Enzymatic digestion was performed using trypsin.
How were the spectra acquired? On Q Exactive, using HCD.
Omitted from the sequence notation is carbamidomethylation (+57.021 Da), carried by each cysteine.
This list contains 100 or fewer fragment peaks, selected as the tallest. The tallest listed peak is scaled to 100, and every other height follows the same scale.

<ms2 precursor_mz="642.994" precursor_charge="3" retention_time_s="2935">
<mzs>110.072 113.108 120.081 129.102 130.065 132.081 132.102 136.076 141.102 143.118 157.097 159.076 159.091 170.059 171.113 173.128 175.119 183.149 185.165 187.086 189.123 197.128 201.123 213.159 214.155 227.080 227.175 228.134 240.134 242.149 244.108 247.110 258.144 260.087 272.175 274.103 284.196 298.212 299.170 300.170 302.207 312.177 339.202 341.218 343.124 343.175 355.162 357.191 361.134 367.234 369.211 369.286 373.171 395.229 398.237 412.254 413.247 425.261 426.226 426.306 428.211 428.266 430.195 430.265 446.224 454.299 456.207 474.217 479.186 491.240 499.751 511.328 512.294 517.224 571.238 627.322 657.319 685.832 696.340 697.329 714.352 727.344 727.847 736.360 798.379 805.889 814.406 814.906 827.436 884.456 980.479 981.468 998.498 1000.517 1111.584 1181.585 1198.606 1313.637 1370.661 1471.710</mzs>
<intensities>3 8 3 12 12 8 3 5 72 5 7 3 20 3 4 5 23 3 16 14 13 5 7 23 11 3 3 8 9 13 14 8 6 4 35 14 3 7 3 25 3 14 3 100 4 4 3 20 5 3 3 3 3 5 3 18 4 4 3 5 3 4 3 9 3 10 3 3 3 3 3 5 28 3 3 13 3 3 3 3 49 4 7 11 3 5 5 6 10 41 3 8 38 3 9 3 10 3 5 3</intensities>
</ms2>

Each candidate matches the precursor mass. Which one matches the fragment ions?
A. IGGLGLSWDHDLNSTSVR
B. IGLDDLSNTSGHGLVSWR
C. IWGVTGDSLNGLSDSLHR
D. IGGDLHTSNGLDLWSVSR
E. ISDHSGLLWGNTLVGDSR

Pick C, IWGVTGDSLNGLSDSLHR. Ion matches (b and y): 7 for A, 4 for B, 21 for C, 5 for D and 2 for E.

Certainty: firm
Interpreted peaks: imm H = 110.072, int. GV-CO = 129.102, int. GL-CO = 143.118, int. GV = 157.097, int. TG = 159.076, imm W = 159.091, int. GL = 171.113, int. VT-CO = 173.128, y1+ = 175.119, int. VT = 201.123, int. LN = 228.134, int. GVT-H2O = 240.134, int. WG = 244.108, int. GVT = 258.144, int. GDS = 260.087, a2+ = 272.175, int. TGD = 274.103, b2+ = 300.170, y2+ = 312.177, int. WGV = 343.175, b3+ = 357.191, int. TGDS = 361.134, int. VTGD = 373.171, int. LNGL = 398.237, y3+ = 425.261, int. DSLN = 430.195, y9-NH3++ = 491.240, y9++ = 499.751, y4+ = 512.294, y5+ = 627.322, y12++ = 657.319, y13++ = 685.832, y6-H2O+ = 696.340, y6-NH3+ = 697.329, y6+ = 714.352, y14-NH3++ = 727.847, y14++ = 736.360, b8-H2O+ = 798.379, y16-NH3++ = 805.889, y16++ = 814.406, y16++ iso1 = 814.906, y7+ = 827.436, y8+ = 884.456, y9-NH3+ = 981.468, y9+ = 998.498, y10+ = 1111.584, y11-NH3+ = 1181.585, y11+ = 1198.606, y12+ = 1313.637, y13+ = 1370.661, y14+ = 1471.710